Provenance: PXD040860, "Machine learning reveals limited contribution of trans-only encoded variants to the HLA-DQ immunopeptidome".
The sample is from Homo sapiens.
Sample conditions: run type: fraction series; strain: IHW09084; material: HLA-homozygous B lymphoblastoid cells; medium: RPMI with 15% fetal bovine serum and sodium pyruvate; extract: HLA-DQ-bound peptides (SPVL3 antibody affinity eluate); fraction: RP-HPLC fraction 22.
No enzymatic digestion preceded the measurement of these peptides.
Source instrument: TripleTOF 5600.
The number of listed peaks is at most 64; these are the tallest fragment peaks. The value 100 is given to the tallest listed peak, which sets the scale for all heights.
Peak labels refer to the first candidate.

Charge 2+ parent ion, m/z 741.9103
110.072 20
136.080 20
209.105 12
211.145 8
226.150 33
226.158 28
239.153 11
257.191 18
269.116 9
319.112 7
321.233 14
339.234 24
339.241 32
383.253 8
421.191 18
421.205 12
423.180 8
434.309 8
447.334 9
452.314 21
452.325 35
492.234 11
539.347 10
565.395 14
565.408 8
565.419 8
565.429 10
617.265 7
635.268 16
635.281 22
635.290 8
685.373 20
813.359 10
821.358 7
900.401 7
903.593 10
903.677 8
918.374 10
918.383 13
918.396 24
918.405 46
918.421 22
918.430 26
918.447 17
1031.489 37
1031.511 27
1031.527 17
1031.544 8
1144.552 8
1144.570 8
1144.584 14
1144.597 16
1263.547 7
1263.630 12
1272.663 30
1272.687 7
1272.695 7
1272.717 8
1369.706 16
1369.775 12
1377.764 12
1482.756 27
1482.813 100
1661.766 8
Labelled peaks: 269.116 y(2) +YS, 635.281 y(6), 821.358 y(7) +W, 918.405 y(8) +P, 1031.489 y(9) +L, 1144.584 y(10) +I, 1272.663 y(11) +K, 1369.706 y(12) +P, 685.373 y(12)^2+, 211.145 b(2) +IP, 339.241 b(3) +K, 452.325 b(4) +I, 565.408 b(5) +L, 1377.764 b(12), 617.265 y(6)-H2O, 900.401 y(8)-H2O, 321.233 b(3)-H2O, 434.309 b(4)-H2O, 1482.813 parent, 492.234 int(PWHA), 110.072 imm H
Possible identities: {"IPKILPWHAGTYS": "very strong"}
Mods: none | Chemical formula: C72H107N17O17 | Cleavages seen: 9 of 12 | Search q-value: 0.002 | Protein match: B-cell receptor CD22 (CD22, P20273) | Protein positions: 383-395 | Measured neutral mass: 1481.806 Da